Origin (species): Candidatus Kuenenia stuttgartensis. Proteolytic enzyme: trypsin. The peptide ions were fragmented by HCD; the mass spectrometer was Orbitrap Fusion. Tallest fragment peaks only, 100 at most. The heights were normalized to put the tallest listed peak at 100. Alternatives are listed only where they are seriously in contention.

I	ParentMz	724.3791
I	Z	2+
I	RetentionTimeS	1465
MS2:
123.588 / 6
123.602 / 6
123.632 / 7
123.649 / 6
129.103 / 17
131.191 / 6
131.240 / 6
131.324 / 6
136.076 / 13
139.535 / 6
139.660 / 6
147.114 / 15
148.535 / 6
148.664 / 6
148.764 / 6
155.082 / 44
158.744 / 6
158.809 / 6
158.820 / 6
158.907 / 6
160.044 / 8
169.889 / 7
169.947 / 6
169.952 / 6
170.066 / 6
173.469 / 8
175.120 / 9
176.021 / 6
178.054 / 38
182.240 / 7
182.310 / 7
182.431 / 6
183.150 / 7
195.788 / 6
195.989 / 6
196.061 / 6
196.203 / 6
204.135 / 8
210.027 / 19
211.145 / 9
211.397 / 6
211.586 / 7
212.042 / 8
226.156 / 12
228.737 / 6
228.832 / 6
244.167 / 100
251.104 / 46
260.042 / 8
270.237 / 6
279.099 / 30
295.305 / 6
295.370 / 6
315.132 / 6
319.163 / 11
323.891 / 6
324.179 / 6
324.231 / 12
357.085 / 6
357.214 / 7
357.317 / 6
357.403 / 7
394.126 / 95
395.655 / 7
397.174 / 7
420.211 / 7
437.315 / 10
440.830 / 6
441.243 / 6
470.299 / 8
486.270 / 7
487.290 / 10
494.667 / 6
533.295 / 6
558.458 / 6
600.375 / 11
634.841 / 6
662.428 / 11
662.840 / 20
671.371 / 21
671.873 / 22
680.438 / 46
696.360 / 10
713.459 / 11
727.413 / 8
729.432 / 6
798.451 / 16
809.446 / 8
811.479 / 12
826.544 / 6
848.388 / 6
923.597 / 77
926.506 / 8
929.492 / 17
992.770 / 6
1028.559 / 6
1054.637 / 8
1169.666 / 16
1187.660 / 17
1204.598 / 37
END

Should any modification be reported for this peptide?
Nope.

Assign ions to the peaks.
[(147.114, "y1"), (244.167, "y2"), (487.290, "y4"), (600.375, "y5"), (713.459, "y6"), (826.544, "y7"), (923.597, "y8"), (1054.637, "y9"), (1169.666, "y10"), (279.099, "b2"), (394.126, "b3"), (848.388, "b7"), (1204.598, "b10"), (129.103, "y1-H2O"), (226.156, "y2-H2O"), (251.104, "a2"), (324.231, "internal-PII"), (357.214, "internal-IKD"), (437.315, "internal-PIII"), (470.299, "internal-IIKD"), (680.438, "internal-PIIIKD"), (136.076, "Imm-Y")]

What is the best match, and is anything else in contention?
DYDMPIIIKDPK (0.99)